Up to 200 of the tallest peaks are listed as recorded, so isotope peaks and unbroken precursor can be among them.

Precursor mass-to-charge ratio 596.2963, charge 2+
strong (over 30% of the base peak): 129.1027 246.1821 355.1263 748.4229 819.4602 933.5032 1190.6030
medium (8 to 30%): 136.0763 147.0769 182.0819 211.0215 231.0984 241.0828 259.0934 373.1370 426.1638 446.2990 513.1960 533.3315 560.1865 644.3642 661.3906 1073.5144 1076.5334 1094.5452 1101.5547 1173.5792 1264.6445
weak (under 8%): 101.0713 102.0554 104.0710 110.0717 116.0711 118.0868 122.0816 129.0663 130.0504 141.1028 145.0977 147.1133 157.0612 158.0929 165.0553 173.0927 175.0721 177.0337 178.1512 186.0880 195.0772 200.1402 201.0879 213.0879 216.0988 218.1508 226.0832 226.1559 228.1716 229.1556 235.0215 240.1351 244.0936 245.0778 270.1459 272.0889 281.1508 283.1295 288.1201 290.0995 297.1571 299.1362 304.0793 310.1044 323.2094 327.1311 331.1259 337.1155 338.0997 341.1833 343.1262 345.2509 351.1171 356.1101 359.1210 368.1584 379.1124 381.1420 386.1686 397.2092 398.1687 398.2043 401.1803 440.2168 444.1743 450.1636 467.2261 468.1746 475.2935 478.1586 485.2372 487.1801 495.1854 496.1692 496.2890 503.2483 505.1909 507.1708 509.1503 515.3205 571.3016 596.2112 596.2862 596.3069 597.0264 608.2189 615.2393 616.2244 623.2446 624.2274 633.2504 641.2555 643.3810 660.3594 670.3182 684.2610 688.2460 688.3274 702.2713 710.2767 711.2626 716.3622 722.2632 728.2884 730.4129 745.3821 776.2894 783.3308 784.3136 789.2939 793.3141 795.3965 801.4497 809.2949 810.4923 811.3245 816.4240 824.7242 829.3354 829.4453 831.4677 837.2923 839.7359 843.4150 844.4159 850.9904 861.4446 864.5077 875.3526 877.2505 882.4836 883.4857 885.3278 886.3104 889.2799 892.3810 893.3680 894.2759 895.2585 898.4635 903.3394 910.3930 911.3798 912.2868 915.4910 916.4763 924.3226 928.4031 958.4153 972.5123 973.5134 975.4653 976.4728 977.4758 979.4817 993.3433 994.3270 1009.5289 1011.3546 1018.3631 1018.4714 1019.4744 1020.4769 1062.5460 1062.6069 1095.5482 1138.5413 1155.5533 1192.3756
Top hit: EENASQSTVKV
Match confidence: 99%
Modified residues: none
Error: +0.1 ppm
Bond coverage: 10 of 10
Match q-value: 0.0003
From protein: Interleukin enhancer-binding factor 2 (ILF2, Q12905)
Precursor neutral mass: 1190.578 Da
Order taken from the database: none
Peaks accounted for:
Q immonium 101.0713
a1 102.0554
y1 118.0868
internal-NA-CO 158.0929
internal-NA 186.0880
internal-SQ 216.0988
internal-EN-H2O 226.0832
y2-H2O 228.1716
y2-NH3 229.1556
a2 231.0984
b2-H2O 241.0828
internal-EN 244.0936
y2 246.1821
b2 259.0934
y3 345.2509
b3-H2O 355.1263
b3-NH3 356.1101
b3 373.1370
internal-NASQ 401.1803
b4-H2O 426.1638
b4 444.1743
y4 446.2990
b5-H2O 513.1960
y5-H2O 515.3205
y5 533.3315
b6-H2O 641.2555
y6-H2O 643.3810
y6-NH3 644.3642
y6 661.3906
b7-H2O 728.2884
y7-H2O 730.4129
y7 748.4229
y8-H2O 801.4497
y8 819.4602
b8-H2O 829.3354
y9-H2O 915.4910
y9-NH3 916.4763
b9-H2O 928.4031
y9 933.5032
y10 1062.5460

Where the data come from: The specimen is from Homo sapiens. Sample details: strain: HCT116; material: colon cancer cells. The samples were not digested with a protease. What were the spectra measured on? Orbitrap Fusion Lumos.